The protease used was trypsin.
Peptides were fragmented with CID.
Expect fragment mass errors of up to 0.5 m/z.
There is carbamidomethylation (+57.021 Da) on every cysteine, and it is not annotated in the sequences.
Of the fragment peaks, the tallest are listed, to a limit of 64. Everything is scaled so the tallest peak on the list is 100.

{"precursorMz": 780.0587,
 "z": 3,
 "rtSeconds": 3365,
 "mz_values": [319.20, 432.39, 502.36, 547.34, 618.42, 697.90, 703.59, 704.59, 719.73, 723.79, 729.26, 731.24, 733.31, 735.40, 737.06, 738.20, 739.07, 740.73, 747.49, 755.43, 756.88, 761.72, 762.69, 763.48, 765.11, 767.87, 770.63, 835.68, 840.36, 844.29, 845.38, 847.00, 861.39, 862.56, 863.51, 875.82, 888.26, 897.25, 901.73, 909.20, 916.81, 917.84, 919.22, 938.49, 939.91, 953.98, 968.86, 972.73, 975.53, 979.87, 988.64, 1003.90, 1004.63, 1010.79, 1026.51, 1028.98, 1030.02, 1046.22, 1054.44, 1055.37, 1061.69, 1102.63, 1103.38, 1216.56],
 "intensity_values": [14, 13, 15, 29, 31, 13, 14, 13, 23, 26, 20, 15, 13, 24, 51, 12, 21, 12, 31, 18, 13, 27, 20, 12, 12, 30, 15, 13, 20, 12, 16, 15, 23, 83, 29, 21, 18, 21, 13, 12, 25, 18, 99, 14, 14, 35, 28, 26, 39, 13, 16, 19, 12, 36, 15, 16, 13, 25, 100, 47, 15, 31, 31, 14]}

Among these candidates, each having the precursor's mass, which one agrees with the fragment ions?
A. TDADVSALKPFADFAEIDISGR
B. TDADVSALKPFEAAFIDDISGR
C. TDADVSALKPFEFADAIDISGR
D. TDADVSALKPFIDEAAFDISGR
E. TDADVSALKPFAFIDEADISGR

Candidate E, TDADVSALKPFAFIDEADISGR. How many b and y ions does each candidate match? 16 for A, 15 for B, 17 for C, 16 for D and 22 for E.

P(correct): 99%
Fragment annotation:
mz,ion
319.20,y3
432.39,y4
502.36,b5
547.34,y5
618.42,y6
719.73,y13++
739.07,b14++
747.49,y7
755.43,b8-H2O
840.36,y15++
862.56,y8
863.51,y8 iso1
875.82,y16++
919.22,y17++
953.98,b18++
968.86,y18++
975.53,y9
1010.79,b19++
1054.44,b20++
1061.69,y20++